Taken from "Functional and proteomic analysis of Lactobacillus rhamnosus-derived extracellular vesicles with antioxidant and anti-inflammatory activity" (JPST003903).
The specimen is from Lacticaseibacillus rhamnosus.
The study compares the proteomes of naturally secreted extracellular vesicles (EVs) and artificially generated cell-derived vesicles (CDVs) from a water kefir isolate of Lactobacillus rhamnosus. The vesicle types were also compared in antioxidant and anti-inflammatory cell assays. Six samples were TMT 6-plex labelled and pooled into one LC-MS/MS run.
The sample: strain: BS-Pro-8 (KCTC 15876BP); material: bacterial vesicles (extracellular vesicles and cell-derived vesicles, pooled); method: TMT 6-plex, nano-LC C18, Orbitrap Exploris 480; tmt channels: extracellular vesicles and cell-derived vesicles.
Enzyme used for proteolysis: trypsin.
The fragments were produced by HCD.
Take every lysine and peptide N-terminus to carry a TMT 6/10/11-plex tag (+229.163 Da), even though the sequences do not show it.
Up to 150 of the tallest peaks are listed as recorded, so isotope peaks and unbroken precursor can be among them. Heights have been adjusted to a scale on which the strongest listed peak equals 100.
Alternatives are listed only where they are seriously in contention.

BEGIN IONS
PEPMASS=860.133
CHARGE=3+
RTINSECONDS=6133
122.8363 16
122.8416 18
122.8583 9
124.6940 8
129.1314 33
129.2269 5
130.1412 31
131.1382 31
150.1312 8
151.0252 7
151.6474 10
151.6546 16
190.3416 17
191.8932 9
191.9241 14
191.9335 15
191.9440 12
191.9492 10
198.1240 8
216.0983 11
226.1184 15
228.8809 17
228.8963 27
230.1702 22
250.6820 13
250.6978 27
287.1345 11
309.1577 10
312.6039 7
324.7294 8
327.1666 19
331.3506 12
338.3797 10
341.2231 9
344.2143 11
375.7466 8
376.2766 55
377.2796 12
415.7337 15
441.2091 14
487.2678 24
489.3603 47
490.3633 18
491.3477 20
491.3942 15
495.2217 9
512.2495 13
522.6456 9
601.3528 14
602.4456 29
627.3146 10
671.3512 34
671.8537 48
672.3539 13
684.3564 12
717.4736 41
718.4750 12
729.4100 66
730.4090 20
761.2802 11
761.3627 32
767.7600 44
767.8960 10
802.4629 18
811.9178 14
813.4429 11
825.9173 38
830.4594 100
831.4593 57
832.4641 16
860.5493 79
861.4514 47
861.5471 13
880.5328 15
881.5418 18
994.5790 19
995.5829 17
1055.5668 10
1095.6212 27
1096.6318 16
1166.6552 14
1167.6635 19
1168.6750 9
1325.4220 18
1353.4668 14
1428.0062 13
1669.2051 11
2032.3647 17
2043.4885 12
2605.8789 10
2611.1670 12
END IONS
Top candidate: NVSAQTPQTNAAATNYDILK - near certain, 99%
Molecular formula: C106[13C]8H186N28[15N]2O37 | Calculated monoisotopic mass: 2577.3804 Da | Backbone bonds with an ion: 13 of 19 | Stretches of unproven order: V2-A4, P7-Q8, T9-A12
Annotation: 129.1314 tag reporter, 130.1412 tag reporter, 131.1382 tag reporter, 230.1702 intact tag, 287.1345 internal SAQ, 309.1577 internal QTP-H2O, 327.1666 internal QTP, 344.2143 b1, 376.2766 y1, 377.2796 y1 13C, 441.2091 internal PQTN, 489.3603 y2, 490.3633 y2 13C, 512.2495 internal PQTNA, 601.3528 b4, 602.4456 y3, 717.4736 y4, 718.4750 y4 13C, 729.4100 b5, 730.4090 b5 13C, 802.4629 a6, 830.4594 b6, 831.4593 b6 13C, 832.4641 b6 13C2, 880.5328 y5, 994.5790 y6, 995.5829 y6 13C, 1055.5668 b8, 1095.6212 y7, 1096.6318 y7 13C, 1166.6552 y8, 1167.6635 y8 13C, 1168.6750 y8 13C2